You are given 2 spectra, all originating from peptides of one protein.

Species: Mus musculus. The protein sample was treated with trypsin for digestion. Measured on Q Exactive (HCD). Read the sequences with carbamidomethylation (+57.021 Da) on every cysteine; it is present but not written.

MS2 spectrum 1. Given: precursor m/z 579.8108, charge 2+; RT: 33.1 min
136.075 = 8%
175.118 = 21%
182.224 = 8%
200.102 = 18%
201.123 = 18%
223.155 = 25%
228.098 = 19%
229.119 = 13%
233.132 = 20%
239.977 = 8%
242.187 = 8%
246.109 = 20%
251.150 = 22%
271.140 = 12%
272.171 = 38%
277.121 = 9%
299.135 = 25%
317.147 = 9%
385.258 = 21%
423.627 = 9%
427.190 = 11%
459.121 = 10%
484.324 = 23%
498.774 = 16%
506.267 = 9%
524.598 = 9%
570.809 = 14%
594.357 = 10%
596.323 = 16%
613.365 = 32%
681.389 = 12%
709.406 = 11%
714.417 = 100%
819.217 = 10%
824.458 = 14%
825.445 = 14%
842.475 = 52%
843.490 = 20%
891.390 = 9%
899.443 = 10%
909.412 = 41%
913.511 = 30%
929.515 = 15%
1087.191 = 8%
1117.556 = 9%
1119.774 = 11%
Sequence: SGTAQTEVLPR
Estimated probability: 99%
Assigned peaks:
175.12,y1
200.10,AQ internal
201.12,EV-CO internal
228.10,b3-H2O
229.12,EV internal
246.11,b3
272.17,y2
299.14,b4-H2O
317.15,b4
385.26,y3
427.19,b5-H2O
484.32,y4
498.77,y9-H2O(2+)
570.81,precursor-H2O(2+)
613.37,y5
714.42,y6
824.46,y7-H2O
825.45,y7-NH3
842.48,y7
913.51,y8

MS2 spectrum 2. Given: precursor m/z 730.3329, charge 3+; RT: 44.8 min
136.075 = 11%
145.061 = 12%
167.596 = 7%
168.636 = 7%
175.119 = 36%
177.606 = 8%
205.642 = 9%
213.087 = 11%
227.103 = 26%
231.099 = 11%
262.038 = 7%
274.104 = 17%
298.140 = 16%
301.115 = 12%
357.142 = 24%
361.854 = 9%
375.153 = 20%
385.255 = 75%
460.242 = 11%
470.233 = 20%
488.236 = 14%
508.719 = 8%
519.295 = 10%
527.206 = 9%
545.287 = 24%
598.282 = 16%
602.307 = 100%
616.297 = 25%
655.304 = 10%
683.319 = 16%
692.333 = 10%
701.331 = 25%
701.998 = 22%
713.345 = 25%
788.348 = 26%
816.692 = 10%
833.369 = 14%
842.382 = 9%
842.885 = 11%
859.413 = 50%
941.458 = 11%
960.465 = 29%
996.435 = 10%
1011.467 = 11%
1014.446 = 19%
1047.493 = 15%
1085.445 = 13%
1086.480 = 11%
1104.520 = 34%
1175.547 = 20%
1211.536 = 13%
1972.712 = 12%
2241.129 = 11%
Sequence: SGETLQGDPEAGSTEQGCPLR
Estimated probability: 99%
Assigned peaks:
145.06,b2
175.12,y1
213.09,DP internal
227.10,PE internal
231.10,ET internal
274.10,b3
298.14,PEA internal
301.12,QGD internal
357.14,b4-H2O
375.15,b4
385.26,y3
460.24,a5
470.23,b5-H2O
488.24,b5
545.29,y4
598.28,b6-H2O
602.31,y5
616.30,b6
655.30,b7-H2O
692.33,y13-H2O(2+)
701.33,y13(2+)
713.35,y6-NH3
788.35,b8
842.38,y7-NH3
859.41,y7
960.47,y8
996.44,b10-H2O
1014.45,b10
1047.49,y9
1086.48,y10-H2O
1104.52,y10
1175.55,y11
1211.54,b13-H2O

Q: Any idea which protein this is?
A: ADAMTS-like protein 4 (Adamtsl4, Q80T21).

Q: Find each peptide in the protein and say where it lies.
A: SGTAQTEVLPR (218-228), SGETLQGDPEAGSTEQGCPLR (836-856).

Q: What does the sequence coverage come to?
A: Residues covered: 32; residues in the protein: 1036; coverage: 3%.